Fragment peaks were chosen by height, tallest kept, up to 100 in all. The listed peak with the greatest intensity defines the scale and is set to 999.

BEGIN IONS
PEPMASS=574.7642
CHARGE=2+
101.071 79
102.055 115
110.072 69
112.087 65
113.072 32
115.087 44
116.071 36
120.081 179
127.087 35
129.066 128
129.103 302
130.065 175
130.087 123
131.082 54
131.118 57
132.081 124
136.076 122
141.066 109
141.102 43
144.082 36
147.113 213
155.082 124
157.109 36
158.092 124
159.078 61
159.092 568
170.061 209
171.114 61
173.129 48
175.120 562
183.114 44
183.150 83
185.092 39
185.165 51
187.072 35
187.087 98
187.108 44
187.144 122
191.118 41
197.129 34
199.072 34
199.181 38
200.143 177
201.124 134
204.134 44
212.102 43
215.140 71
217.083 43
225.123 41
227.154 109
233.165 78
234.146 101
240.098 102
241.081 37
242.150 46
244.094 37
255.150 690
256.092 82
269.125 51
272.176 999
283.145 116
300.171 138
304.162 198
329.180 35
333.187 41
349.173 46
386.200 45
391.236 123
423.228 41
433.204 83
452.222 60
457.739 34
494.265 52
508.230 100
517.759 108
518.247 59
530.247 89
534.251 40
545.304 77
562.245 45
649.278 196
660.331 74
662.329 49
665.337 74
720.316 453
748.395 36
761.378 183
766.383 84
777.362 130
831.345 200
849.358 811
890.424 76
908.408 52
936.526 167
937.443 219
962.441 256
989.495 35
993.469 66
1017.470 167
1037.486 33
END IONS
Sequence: WLEASEEER (confident, 99%)
Mods: none
Theoretical neutral mass: 1147.5146 Da
Error: -0.6 ppm
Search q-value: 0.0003
Source protein: Ribosome biogenesis protein BOP1 (BOP1, Q14137)
Residues: 515-523
Species: Homo sapiens
Annotation:
imm(E): 102.055
imm(R-17): 112.087
y1-18: 157.109
y1-17: 158.092
imm(W): 159.092
y1: 175.120
a2: 272.176
b2: 300.171
y2: 304.162
y3: 433.204
y4: 562.245
y5: 649.278
y6: 720.316
y7-18: 831.345
y7: 849.358
y8: 962.441

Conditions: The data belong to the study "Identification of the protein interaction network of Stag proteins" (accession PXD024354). The sample originates from Homo sapiens. The sample: strain: HCT116 RAD21-mAID-mClover OsTIR1; material: chromatin-bound protein immunoprecipitate. For digestion, trypsin was used. Mass spectrometer: Q Exactive. Fragment peaks have been charge-reduced to 1+ wherever their charge could be determined.